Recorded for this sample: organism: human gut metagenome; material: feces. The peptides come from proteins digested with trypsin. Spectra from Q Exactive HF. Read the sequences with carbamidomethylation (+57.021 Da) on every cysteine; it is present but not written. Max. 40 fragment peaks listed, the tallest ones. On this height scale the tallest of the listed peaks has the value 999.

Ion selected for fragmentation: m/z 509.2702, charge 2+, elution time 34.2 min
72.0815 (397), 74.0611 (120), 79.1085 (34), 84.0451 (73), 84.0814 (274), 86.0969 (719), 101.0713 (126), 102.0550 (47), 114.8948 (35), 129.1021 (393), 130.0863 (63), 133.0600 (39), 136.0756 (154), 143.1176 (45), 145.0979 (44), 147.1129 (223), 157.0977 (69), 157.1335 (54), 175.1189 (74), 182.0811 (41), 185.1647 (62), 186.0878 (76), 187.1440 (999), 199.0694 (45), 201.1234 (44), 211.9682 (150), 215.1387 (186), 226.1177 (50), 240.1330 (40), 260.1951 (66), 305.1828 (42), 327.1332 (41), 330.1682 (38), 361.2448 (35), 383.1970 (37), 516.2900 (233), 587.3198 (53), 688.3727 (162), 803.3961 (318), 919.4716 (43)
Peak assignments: 187.1440 = a2, 86.0969 = imm L/I, 72.0815 = imm V, 129.1021 = int. GV-CO, 803.3961 = y8, 516.2900 = y5, 215.1387 = b2, 688.3727 = y7, 74.0611 = a1, 186.0878 = int. AN, 175.1189 = y1, 157.0977 = int. GV, 587.3198 = y6, 330.1682 = b3
Peptide candidates:
1. TLDTAGVANR (firm)
Mods: none
Elemental formula: C41H72N14O16
Calculated monoisotopic mass: 1016.5251 Da
Precursor mass error: +0.8 ppm
Backbone bonds with an ion: 5 of 9
Precursor neutral mass: 1016.526 Da
Stretches of unproven order: T1-L2, G6-N9